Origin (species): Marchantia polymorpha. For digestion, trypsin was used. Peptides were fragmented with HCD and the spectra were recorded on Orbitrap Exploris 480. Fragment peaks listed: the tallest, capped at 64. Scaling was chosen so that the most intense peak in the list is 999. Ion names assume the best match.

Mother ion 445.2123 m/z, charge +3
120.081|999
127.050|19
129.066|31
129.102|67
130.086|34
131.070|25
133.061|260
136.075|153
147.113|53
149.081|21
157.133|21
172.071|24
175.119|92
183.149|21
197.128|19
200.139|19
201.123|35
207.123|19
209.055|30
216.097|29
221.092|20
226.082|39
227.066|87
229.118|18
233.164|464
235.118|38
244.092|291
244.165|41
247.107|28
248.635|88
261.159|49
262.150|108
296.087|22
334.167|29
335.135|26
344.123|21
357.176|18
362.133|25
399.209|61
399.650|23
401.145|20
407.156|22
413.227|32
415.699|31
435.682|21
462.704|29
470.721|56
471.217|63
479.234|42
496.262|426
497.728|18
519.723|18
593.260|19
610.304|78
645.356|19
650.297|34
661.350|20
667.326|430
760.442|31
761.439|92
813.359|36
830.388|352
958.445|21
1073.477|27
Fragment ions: 175.119 [y1]; 262.150 [y2]; 399.209 [y3]; 496.262 [y4]; 248.635 [y4²⁺]; 610.304 [y5]; 667.326 [y6]; 334.167 [y6²⁺]; 830.388 [y7]; 415.699 [y7²⁺]; 958.445 [y8]; 1073.477 [y9]; 261.159 [b2]; 479.234 [y4-NH3]; 650.297 [y6-NH3]; 813.359 [y7-NH3]; 470.721 [y8-H2O²⁺]; 471.217 [y8-NH3²⁺]; 233.164 [a2]; 172.071 [GN internal]; 201.123 [ID-CO internal]; 207.123 [PH-CO internal]; 216.097 [DQ-CO internal]; 221.092 [YG internal]; 229.118 [ID internal]; 235.118 [PH internal]; 244.092 [DQ internal]; 335.135 [YGN internal]; 357.176 [IDQ internal]; 407.156 [DQY internal]; 120.081 [immonium F]; 136.075 [immonium Y]
Candidate: FIDQYGNPHSR (confidence 99%)
Molecular formula: C59H84N18O18
Theoretical neutral mass: 1332.6211 Da
Error: -4.5 ppm
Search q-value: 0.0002
Precursor neutral mass: 1332.615 Da
Order not fixed by the main ion series: F1-I2